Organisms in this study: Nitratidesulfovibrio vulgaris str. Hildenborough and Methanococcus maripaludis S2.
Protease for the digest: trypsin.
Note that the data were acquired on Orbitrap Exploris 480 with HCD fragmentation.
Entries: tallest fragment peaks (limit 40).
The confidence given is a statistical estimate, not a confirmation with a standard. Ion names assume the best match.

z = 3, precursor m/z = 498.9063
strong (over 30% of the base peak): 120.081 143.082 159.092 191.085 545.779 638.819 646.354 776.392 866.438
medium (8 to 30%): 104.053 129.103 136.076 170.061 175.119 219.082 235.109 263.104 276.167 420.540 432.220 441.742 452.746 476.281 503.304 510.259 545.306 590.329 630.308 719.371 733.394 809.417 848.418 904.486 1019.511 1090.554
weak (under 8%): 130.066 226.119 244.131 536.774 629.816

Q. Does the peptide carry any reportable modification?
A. No reportable modification.

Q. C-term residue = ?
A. The residue is arginine (R).

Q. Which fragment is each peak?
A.
104.05 imm(M)
159.09 imm(W)
175.12 y1
191.09 a2
219.08 b2
244.13 internal-DK
276.17 y2
452.75 y8²⁺
476.28 y4
510.26 y9²⁺
536.77 y10-H2O²⁺
545.78 y10²⁺
590.33 y5
629.82 y11-H2O²⁺
630.31 y11-NH3²⁺
638.82 y11²⁺
719.37 y6
776.39 y7
904.49 y8
1019.51 y9
1090.55 y10

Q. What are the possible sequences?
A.
1) SMWADKGENSLTR (confidence 0.99)

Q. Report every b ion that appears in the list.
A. b2.

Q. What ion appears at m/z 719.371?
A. What appears at m/z 719.371 is y6, namely the last 6 residues (ENSLTR), charge 1+.